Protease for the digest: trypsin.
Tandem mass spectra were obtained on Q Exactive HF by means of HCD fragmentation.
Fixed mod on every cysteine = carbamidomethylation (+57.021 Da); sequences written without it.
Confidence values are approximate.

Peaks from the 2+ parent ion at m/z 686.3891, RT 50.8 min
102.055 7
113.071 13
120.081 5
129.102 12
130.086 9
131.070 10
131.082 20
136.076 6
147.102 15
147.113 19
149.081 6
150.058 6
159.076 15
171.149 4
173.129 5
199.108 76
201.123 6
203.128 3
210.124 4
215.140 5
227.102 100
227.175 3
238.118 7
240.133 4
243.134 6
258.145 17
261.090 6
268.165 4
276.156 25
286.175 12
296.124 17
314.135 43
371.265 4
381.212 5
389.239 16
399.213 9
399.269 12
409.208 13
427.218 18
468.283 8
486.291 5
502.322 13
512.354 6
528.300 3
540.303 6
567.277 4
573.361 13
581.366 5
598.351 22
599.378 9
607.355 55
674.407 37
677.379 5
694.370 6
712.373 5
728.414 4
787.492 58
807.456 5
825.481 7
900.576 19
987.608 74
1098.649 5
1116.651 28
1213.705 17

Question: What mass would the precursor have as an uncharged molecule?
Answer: It is 1370.764 Da, since (m/z − 1.00728) × 2 gives that value.

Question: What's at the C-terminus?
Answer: Lysine (K).

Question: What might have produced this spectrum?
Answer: {"GTPESIITALIEK": 0.99}

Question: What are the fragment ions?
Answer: {"imm(E)": 102.055, "y1-H2O": 129.102, "y1-NH3": 130.086, "a2": 131.082, "y1": 147.113, "b2": 159.076, "int. SI-CO": 173.129, "int. TP": 199.108, "int. SI": 201.123, "int. IT": 215.140, "int. PE": 227.102, "int. II": 227.175, "b3-H2O": 238.118, "int. IE": 243.134, "y2-H2O": 258.145, "int. ITA-H2O": 268.165, "y2": 276.156, "int. ITA": 286.175, "int. PES-H2O": 296.124, "int. PES": 314.135, "y3": 389.239, "int. PESI": 427.218, "y4": 502.322, "int. PESII": 540.303, "b6-H2O": 567.277, "y5": 573.361, "y11-H2O^2": 598.351, "y11^2": 607.355, "y6": 674.407, "p-H2O^2": 677.379, "y7": 787.492, "y8": 900.576, "y9": 987.608, "y10-H2O": 1098.649, "y10": 1116.651, "y11": 1213.705}

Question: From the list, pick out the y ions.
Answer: y1, y2, y3, y4, y5, y6, y7, y8, y9, y10 and y11.

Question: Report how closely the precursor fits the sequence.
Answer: With a calculated m/z of 686.3901, the error comes to -1.5 ppm.